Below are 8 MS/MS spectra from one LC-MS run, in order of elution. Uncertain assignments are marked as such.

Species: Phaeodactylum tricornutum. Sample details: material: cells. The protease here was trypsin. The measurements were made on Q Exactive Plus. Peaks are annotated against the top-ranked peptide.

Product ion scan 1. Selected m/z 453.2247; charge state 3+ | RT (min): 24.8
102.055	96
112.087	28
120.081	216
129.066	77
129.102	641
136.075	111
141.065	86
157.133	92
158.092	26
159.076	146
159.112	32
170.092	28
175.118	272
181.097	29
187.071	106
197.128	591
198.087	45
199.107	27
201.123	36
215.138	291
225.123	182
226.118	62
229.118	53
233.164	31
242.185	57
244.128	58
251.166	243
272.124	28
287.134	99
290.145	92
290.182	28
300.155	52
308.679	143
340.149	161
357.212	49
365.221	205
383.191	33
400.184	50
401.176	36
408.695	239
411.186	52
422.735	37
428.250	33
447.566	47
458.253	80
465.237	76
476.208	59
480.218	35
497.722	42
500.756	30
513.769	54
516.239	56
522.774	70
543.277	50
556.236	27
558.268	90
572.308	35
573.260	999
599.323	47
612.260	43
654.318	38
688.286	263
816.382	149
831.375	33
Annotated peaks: 175.118 y1 +R, 290.145 y2 +D, 476.208 y3 +E[Carbamidomethyl], 573.260 y4 +P, 287.134 y4^2+, 688.286 y5 +D, 816.382 y6 +K, 408.695 y6^2+, 465.237 y7^2+ +I, 500.756 y8^2+ +A, 558.268 y9^2+ +D, 158.092 y1-17, 556.236 y4-17, 400.184 y6-17^2+, 225.123 b2-18, 340.149 b3-18, 411.186 b4-18, 102.055 a1, 215.138 a2, 159.076 int DA-28, 187.071 int DA, 201.123 int LD-28, 229.118 int LD, 242.185 int IK, 244.128 int KD, 300.155 int LDA, 357.212 int IKD, 428.250 int DAIK, 112.087 immonium R-17
Rank 1: ELDAIKDPE[Carbamidomethyl]DR, very likely, 85%; or something unlisted, long shot, 15%
Mods: carbamidomethylation on E9; Molecular formula: C56H92N16O23; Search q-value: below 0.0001

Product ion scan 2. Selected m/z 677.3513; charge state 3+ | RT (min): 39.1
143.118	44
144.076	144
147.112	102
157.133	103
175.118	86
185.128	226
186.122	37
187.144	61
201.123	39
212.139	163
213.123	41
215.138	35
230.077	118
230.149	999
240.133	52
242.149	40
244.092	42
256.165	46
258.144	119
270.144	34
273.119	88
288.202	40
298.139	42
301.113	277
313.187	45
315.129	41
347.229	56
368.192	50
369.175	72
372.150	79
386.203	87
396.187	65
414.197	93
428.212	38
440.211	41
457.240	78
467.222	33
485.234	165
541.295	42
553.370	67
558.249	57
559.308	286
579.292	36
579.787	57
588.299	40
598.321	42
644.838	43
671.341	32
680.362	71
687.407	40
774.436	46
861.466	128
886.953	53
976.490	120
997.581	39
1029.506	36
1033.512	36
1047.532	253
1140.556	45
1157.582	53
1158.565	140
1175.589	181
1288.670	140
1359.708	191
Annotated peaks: 147.112 y1 +K, 347.229 y3 +SI, 559.308 y5 +PD, 687.407 y6 +K, 774.436 y7 +S, 861.466 y8 +S, 976.490 y9 +D, 1047.532 y10 +A, 1175.589 y11 +Q, 588.299 y11^2+, 1288.670 y12 +I, 644.838 y12^2+, 1359.708 y13 +A, 680.362 y13^2+, 886.953 y18^2+, 258.144 b2 +[Carbamidomethyl]-SL, 558.249 b6, 671.341 b7 +I, 541.295 y5-18, 1157.582 y11-18, 1158.565 y11-17, 579.292 y11-18^2+, 579.787 y11-17^2+, 240.133 b2-18, 230.149 a2, 157.133 int AI-28, 185.128 int AI, 201.123 int SI, 230.077 int GGD, 242.149 int IQ, 244.092 int GDA, 256.165 int AIA, 301.113 int GGDA, 313.187 int AIQ, 315.129 int QAD, 428.212 int IQAD
Rank 1: [Carbamidomethyl]-SLGGDAIAIQADSSKPDSIK, toss-up, 50%; or SLGGD[Carbamidomethyl]AIAIQADSSKPDSIK, long shot, 20%; or something unlisted, long shot, 30%
Positional isomers that this scan does not fully resolve.

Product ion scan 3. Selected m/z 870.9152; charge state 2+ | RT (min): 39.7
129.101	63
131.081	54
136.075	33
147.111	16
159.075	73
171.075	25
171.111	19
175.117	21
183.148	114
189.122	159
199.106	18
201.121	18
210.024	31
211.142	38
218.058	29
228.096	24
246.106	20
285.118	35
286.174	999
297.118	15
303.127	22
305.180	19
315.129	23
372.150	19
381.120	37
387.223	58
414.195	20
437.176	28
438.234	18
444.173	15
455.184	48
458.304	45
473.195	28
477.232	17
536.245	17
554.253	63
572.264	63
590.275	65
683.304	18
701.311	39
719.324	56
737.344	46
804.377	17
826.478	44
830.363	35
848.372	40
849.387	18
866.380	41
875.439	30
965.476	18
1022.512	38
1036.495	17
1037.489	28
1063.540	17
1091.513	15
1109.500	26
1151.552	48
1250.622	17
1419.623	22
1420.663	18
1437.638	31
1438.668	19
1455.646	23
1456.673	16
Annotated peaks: -
Rank 1: unknown

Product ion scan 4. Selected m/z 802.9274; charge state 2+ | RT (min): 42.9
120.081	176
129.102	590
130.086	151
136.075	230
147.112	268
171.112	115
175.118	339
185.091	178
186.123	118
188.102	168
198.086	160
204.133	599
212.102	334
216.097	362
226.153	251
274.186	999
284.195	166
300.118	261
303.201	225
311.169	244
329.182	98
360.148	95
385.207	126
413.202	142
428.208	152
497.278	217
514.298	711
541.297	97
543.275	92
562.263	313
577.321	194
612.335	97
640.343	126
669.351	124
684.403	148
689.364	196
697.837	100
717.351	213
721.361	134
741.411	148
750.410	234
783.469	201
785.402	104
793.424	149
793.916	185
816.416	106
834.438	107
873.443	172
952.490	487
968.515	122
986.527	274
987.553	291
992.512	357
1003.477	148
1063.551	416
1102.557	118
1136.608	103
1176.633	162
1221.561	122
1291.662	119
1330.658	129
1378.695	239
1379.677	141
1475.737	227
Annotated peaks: 175.118 y1 +R, 274.186 y2 +V, 721.361 y6, 834.438 y7 +L, 992.512 y9 +GT, 1063.551 y10 +A, 1176.633 y11 +I, 1291.662 y12 +D, 1378.695 y13 +S, 1475.737 y14 +P, 226.153 b2 +KP, 428.208 b4 +SD, 541.297 b5 +I, 612.335 b6 +A, 669.351 b7 +G, 1330.658 b13, 793.424 prec-18^2+, 793.916 prec-17^2+, 300.118 int PSD, 413.202 int PSDI, 120.081 immonium F
Rank 1: KPSDIAGTLAFNDVR selected as M+1, near certain, 99%
Mods: none; Molecular formula: C70H114N20O23; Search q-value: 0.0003

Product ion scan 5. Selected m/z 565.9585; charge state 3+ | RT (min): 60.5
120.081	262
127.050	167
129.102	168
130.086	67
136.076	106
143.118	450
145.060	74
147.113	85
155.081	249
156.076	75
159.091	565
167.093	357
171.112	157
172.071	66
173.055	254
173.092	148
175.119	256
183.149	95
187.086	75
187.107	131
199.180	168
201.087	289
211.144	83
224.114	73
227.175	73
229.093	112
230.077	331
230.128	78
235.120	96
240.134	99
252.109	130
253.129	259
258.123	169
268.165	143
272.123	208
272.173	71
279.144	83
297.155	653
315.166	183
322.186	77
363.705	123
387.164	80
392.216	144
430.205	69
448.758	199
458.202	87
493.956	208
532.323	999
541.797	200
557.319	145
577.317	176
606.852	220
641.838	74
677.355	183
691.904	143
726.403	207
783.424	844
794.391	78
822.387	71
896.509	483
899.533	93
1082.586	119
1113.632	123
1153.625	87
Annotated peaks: 175.119 y1 +R, 322.186 y2 +F, 532.323 y4 +PI, 726.403 y5 +H[Carbamidomethyl], 363.705 y5^2+, 783.424 y6 +G, 392.216 y6^2+, 896.509 y7 +L, 448.758 y7^2+, 1082.586 y8 +W, 541.797 y8^2+, 1153.625 y9 +A, 577.317 y9^2+, 641.838 y10^2+ +E, 677.355 y11^2+ +A, 173.055 b2 +GD, 230.077 b3 +G, 145.060 a2, 143.118 int GI-28, 171.112 int GI, 173.092 int AE-28, 183.149 int PI-28, 201.087 int AE, 211.144 int PI, 224.114 int GH[Carbamidomethyl]-28, 230.128 int AW-28, 252.109 int GH[Carbamidomethyl], 258.123 int AW, 272.123 int AEA, 387.164 int EAW, 458.202 int AEAW, 120.081 immonium F, 159.091 immonium W
Rank 1: GDGIAEAWLGH[Carbamidomethyl]PIFR, very likely, 90%
Mods: carbamidomethylation on H11; Molecular formula: C78H114N22O21; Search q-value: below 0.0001

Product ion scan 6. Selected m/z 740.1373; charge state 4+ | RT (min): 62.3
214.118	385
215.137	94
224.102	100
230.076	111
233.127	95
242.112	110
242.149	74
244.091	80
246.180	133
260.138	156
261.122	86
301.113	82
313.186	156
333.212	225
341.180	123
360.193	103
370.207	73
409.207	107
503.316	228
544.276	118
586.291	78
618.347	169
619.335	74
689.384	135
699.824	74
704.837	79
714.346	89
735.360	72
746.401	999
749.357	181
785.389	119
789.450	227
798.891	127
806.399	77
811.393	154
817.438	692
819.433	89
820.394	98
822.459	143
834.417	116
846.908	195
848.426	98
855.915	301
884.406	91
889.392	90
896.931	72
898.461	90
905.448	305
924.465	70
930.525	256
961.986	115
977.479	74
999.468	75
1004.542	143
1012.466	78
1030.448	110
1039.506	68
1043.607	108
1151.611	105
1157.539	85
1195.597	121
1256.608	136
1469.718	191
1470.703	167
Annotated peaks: 246.180 y2 +VK, 333.212 y3 +S, 503.316 y5 +GI, 618.347 y6 +D, 689.384 y7 +A, 746.401 y8 +G, 817.438 y9 +A, 930.525 y10 +I, 1043.607 y11 +I, 977.479 y19^2+, 1195.597 y23^2+, 214.118 b2 +NV, 313.186 b3 +V, 370.207 b4 +G, 1004.542 b10, 1151.611 b11 +F, 1256.608 b25^2+, 215.137 y4-17^2+, 409.207 b8-17^2+, 242.149 int IAG, 244.091 int GAD, 301.113 int GADG
Rank 1: NVVGVVEHGLFC[Carbamidomethyl]GM[Carbamidomethyl]STAVIIAGADGISVK, likely, 65%; or something unlisted, long shot, 35%

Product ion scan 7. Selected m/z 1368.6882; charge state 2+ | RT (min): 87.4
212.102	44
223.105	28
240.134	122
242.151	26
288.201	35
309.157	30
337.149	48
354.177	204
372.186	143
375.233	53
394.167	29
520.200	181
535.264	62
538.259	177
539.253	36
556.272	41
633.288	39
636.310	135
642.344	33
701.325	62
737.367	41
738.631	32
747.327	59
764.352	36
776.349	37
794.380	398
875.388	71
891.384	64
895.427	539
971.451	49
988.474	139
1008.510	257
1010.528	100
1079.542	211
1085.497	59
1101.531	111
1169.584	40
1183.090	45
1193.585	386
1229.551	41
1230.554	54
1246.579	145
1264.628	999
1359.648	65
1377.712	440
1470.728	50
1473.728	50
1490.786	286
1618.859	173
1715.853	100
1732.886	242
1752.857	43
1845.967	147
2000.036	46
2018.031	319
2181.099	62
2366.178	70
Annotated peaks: 288.201 y2 +LR, 375.233 y3 +S, 535.264 y4 +C[Carbamidomethyl], 636.310 y5 +T, 737.367 y6 +T, 794.380 y7 +G, 895.427 y8 +T, 1008.510 y9 +I, 1079.542 y10 +A, 1193.585 y11 +N, 1264.628 y12 +A, 1377.712 y13 +I, 1490.786 y14 +L, 1618.859 y15 +Q, 1732.886 y16 +N, 1845.967 y17 +L, 2018.031 y19 +GD, 2181.099 y20 +Y, 1183.090 y22^2+ +PS, 372.186 b3 +[Carbamidomethyl]-LSN, 556.272 b5 +PS, 776.349 b7 +YG, 891.384 b8 +D, 1246.579 b11 +LNQ, 1359.648 b12 +L, 1715.853 y16-17, 240.134 b2-18, 354.177 b3-18, 538.259 b5-18, 539.253 b5-17, 701.325 b6-18, 1229.551 b11-17, 212.102 int NP, 242.151 int QL, 520.200 int PSYGD, 633.288 int PSYGDL, 1230.554 b11-17 M+1
Rank 1: [Carbamidomethyl]-LSNPSYGDLNQLIANAITGTTC[Carbamidomethyl]SLR, likely, 65%; or something unlisted, long shot, 35%

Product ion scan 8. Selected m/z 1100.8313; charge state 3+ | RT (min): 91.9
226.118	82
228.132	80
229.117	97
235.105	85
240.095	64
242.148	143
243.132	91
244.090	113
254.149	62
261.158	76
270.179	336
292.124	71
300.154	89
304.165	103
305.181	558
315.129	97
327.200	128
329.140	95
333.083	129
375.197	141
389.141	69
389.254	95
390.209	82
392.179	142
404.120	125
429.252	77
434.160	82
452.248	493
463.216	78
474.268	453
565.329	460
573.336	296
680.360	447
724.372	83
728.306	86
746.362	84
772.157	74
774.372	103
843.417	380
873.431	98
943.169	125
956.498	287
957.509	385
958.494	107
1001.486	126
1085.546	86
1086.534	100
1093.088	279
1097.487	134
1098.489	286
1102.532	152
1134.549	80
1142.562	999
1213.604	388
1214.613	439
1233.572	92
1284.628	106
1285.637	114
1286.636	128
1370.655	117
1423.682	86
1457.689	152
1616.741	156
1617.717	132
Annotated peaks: -
Rank 1: none found